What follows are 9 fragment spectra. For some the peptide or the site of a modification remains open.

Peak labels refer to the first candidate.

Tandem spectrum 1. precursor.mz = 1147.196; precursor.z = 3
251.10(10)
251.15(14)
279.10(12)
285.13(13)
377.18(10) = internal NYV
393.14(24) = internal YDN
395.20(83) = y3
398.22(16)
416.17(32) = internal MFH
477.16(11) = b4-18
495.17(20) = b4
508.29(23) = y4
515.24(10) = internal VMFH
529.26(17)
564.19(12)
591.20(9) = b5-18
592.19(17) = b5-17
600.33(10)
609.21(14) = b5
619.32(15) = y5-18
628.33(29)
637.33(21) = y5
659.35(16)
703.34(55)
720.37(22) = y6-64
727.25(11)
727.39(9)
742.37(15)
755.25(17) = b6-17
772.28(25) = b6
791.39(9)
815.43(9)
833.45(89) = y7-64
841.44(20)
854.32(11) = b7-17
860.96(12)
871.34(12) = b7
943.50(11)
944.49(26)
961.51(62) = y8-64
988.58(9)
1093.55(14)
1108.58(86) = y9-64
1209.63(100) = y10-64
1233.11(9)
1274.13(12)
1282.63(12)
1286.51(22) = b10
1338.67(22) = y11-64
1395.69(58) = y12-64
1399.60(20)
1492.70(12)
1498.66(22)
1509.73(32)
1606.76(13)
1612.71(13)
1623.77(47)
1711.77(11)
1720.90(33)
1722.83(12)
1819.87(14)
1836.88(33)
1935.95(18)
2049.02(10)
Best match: TDYDNYVMFHHVNVKN(deam)GETFQLM(ox)ELYGR via the M+2 peak
Probability correct: 0.50
Close rivals: TDYDNYVMFHHVNVKNGETFQLM(ox)ELYGR via the M+3 peak (0.25); TDYDNYVMFHHVN(deam)VKNGETFQLM(ox)ELYGR via the M+2 peak (0.10); other (0.15)
The 1 Da shift has two readings: isotope or deamidation.
Protein: Lipocalin/cytosolic fatty-acid binding domain-containing protein (A0ABK0L668)

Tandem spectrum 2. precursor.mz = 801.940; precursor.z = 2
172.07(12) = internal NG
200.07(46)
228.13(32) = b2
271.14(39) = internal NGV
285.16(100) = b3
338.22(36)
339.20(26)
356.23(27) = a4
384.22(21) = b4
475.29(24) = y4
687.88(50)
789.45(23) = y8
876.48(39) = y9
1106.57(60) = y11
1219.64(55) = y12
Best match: INGVITESGTGVQISK
Probability correct: 0.90
Molecular formula: C68H119N19O25
Backbone bonds with an ion: 7 of 15
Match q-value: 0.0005

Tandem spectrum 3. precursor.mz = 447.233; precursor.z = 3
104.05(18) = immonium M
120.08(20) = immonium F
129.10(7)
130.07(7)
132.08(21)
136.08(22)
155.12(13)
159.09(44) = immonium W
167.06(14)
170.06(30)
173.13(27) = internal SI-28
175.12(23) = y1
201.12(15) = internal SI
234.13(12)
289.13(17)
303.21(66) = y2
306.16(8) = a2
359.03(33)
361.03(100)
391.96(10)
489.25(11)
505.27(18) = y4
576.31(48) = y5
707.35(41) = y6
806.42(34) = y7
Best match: WFSIVMASDKR
Probability correct: 0.99
Molecular formula: C61H94N16O16S
Backbone bonds with an ion: 6 of 10
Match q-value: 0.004

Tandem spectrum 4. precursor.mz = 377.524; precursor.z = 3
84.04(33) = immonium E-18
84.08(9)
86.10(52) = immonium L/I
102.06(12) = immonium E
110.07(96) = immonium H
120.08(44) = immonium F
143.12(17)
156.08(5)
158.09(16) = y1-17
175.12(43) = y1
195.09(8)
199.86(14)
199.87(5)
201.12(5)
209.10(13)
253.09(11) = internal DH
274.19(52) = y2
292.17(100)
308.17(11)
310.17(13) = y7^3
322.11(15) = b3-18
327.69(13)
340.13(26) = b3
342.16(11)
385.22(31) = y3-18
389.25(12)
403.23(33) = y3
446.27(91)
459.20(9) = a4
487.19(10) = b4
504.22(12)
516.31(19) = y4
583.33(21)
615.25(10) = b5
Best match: SDHFQLEVR
Probability correct: 0.99
Molecular formula: C49H75N15O16
Backbone bonds with an ion: 7 of 8
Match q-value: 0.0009
Protein: Beta-glucuronidase (Gusb, P06760)

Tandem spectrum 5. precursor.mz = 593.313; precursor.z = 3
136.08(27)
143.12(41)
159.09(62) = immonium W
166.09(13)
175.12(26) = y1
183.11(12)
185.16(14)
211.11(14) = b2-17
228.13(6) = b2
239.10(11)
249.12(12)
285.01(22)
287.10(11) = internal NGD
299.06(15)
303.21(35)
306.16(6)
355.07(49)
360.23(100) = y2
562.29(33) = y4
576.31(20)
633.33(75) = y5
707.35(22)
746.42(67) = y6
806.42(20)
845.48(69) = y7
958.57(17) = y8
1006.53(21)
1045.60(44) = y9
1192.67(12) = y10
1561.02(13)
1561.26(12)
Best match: LNGDWFSIVLASDK(cam)R
Probability correct: 0.50
Close rivals: LNGDWFSIVLASD(cam)KR (0.25); other (0.25)
Positional isomers that this scan does not fully resolve.

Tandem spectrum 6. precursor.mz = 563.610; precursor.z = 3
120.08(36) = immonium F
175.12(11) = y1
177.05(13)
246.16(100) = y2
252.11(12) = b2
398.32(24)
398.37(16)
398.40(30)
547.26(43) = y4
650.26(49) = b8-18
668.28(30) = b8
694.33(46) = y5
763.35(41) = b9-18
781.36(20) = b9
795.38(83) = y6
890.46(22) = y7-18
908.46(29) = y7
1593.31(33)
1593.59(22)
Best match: (cam)-GHGAGGSSILTFWDAR
Probability correct: 0.45
Close rivals: GH(cam)GAGGSSILTFWDAR (0.25); other (0.30)
Positional isomers that this scan does not fully resolve.

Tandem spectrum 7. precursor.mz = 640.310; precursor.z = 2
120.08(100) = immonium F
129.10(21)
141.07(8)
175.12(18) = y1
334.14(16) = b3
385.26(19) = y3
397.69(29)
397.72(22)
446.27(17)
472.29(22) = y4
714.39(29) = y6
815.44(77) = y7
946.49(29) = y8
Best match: ADFMTNQSPLR
Probability correct: 0.99
Molecular formula: C54H86N16O18S
Backbone bonds with an ion: 6 of 10
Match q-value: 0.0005
Protein: Beta-glucuronidase (Gusb, P06760)

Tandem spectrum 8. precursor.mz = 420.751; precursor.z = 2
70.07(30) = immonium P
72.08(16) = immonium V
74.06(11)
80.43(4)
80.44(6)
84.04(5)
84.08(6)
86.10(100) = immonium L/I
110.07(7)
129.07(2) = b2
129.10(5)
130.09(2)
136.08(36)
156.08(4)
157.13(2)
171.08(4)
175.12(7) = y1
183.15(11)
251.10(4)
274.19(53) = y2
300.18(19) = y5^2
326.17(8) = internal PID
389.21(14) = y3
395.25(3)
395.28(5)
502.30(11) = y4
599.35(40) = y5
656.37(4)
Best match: AGIPIDVR
Probability correct: 0.99
Molecular formula: C37H65N11O11
Backbone bonds with an ion: 6 of 7
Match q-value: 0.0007
Protein: Carboxypeptidase A1 (Cpa1, P00731)

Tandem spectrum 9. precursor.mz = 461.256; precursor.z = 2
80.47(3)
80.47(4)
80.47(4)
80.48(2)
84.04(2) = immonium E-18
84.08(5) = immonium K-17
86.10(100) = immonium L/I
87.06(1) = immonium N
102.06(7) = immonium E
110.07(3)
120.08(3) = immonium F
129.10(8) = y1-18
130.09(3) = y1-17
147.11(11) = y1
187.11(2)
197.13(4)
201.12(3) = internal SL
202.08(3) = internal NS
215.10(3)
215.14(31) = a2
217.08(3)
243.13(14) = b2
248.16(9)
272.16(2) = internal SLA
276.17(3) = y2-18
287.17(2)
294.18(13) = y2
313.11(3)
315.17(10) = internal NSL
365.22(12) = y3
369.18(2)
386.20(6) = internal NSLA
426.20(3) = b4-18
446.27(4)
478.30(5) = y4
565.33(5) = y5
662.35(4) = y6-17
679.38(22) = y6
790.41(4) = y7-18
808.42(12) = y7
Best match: LENSLAFK
Probability correct: 0.99
Molecular formula: C42H68N10O13
Backbone bonds with an ion: 7 of 7
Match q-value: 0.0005
Protein: Alpha-2u globulin (Mup4l4, F7EMS3)

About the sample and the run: Taxon: Rattus norvegicus. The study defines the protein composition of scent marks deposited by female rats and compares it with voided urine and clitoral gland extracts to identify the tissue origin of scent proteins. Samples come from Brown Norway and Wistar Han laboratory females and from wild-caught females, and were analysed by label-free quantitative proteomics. Scent marks, urine or clitoral gland extracts diluted in 25 mM ammonium bicarbonate, in-solution trypsin digestion; nanoLC C18 (50 cm) 3-40% acetonitrile gradient, Q Exactive or Q Exactive HF, DDA top-10 HCD, label-free quantification. Enzyme used for proteolysis: trypsin.